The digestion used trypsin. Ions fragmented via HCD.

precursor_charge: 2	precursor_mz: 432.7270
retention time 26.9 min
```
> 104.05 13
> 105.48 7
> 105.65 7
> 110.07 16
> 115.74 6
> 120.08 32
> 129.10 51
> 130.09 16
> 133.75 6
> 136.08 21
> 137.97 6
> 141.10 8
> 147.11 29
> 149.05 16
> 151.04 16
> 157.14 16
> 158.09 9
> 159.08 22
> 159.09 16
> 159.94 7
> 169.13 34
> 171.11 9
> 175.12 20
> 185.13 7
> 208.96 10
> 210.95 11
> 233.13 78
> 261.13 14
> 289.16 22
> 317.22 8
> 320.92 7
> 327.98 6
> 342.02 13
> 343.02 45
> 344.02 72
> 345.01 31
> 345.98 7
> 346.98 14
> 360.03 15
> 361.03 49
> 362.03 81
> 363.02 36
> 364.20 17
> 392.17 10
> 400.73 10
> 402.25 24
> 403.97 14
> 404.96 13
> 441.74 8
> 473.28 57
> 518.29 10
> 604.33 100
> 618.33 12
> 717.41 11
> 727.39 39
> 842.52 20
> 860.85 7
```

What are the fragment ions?
immonium M (104.05) | y1-NH3 (158.09) | y1 (175.12) | a2 (233.13) | b2 (261.13) | y3 (289.16) | b3 (392.17) | parent-CH4SO²⁺ (400.73) | y4 (402.25) | y5 (473.28) | y6 (604.33) | y7 (717.41)

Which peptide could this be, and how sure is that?
M(+15.99)IMALGGR
Certainty: 0.99
Not ruled out: none

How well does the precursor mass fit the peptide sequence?
The mass error is +4.3 ppm, as the calculated m/z is 432.7251.

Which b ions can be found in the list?
b2 and b3.